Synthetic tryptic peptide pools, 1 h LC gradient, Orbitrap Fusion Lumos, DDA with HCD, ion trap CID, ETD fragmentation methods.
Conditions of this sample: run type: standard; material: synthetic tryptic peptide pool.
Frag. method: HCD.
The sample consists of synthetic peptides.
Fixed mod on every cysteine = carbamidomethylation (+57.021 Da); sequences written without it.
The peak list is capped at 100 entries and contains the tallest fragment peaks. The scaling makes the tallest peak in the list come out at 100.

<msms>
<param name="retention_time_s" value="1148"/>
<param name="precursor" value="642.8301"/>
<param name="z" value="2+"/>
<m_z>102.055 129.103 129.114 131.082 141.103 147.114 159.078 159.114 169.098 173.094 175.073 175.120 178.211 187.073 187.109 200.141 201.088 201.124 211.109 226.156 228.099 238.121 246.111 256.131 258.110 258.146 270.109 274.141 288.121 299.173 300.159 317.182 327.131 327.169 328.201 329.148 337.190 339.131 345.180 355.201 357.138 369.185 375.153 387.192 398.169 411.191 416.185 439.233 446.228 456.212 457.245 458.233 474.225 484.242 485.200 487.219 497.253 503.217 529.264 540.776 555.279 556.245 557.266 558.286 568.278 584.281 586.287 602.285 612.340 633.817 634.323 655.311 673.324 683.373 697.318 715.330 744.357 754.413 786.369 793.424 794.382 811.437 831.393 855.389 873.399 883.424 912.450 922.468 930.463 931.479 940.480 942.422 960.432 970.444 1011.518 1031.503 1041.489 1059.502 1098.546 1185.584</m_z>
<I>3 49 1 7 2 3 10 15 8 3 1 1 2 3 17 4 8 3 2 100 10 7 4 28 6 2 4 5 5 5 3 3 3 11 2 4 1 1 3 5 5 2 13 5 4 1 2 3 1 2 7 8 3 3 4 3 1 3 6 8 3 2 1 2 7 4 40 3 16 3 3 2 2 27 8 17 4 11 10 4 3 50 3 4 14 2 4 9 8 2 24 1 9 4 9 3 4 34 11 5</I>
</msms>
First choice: none found
Precursor neutral mass: 1283.646 Da